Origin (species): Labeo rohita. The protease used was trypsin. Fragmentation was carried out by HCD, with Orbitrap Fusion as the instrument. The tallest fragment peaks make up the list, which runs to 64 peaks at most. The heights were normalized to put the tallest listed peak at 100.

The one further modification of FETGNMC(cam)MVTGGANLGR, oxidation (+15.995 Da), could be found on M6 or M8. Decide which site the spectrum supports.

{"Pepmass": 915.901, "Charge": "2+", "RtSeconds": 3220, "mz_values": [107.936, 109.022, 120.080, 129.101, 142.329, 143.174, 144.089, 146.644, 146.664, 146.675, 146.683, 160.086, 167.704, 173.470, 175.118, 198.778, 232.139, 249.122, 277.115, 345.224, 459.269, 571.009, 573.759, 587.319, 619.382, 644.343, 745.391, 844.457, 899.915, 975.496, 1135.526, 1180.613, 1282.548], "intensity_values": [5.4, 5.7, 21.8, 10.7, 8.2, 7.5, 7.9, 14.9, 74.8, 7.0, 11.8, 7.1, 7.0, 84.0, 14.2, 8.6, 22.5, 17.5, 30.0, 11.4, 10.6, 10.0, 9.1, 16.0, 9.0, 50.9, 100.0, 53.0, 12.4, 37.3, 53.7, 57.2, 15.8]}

The site is M6, that is, FETGNM(ox)C(cam)MVTGGANLGR. On the basis of y_10 at 975.496 and y_11 at 1135.526, the site that fits is M6, not M8.

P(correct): 99%
Fragment ions: Imm-F (120.08), y_1 (175.12), y_2 (232.14), a_2 (249.12), b_2 (277.12), y_3 (345.22), y_4 (459.27), y_6 (587.32), y_7 (644.34), y_8 (745.39), y_9 (844.46), y_10 (975.50), y_11 (1135.53), y_12 (1282.55)